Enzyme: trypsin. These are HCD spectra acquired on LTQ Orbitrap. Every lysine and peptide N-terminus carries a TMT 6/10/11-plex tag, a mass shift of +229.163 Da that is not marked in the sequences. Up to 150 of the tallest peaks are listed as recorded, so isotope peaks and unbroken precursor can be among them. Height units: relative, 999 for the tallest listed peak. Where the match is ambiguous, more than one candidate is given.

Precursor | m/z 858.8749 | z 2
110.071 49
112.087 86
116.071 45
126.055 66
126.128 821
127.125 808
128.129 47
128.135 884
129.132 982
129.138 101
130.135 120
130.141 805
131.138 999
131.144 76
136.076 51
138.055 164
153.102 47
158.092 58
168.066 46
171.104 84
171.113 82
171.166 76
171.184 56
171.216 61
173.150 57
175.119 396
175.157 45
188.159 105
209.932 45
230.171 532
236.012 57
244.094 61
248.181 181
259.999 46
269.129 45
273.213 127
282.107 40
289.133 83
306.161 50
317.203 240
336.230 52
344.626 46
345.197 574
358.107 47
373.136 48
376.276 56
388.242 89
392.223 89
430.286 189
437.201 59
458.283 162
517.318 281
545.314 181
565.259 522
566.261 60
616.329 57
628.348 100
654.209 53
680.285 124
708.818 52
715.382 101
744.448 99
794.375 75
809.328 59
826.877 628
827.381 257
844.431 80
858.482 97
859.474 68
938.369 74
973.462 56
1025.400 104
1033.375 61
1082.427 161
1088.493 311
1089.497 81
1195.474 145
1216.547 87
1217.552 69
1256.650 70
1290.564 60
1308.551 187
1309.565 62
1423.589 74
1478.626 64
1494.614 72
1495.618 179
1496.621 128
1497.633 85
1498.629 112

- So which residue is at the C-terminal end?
  Arginine, written R.

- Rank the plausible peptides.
  DLSM[Oxidation]SEEDQMMR
Assignment confidence: almost certain
Could also be: none

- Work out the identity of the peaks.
  tag reporter = 131.14; tag reporter = 129.13; tag reporter = 128.14; tag reporter = 126.13; tag reporter = 127.13; tag reporter = 130.14; precursor-CH4SO^2 = 826.88; b1 = 345.20; whole tag = 230.17; y4 = 565.26; y1 = 175.12; b8-CH4SO = 1088.49; a3 = 517.32; precursor-CH4SO^2 M+1 = 827.38; a1 = 317.20; a2 = 430.29; y11-CH4SO = 1308.55; b3 = 545.31; b2 = 458.28; y10-CH4SO = 1195.47; y5 = 680.29; tag reporter = 130.14; y8 = 1025.40; tag reporter = 129.14; b5-CH4SO = 715.38; b4-CH4SO = 628.35; b9-CH4SO = 1216.55; imm R-NH3 = 112.09; y2-NH3 = 289.13; b8-CH4SO M+1 = 1089.50; b6-CH4SO = 844.43; tag reporter = 131.14; y7 = 938.37; b9-CH4SO M+1 = 1217.55; b11-CH4SO = 1478.63; y11-CH4SO M+1 = 1309.57; y4 M+1 = 566.26; y3 = 437.20; y6 = 809.33; y1-NH3 = 158.09; b7-CH4SO = 973.46; y2 = 306.16; int. EDQ = 373.14; tag reporter = 128.13

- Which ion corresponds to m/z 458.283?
  The m/z 458.283 peak is b2, meaning the first 2 residues (DL), charge 1+.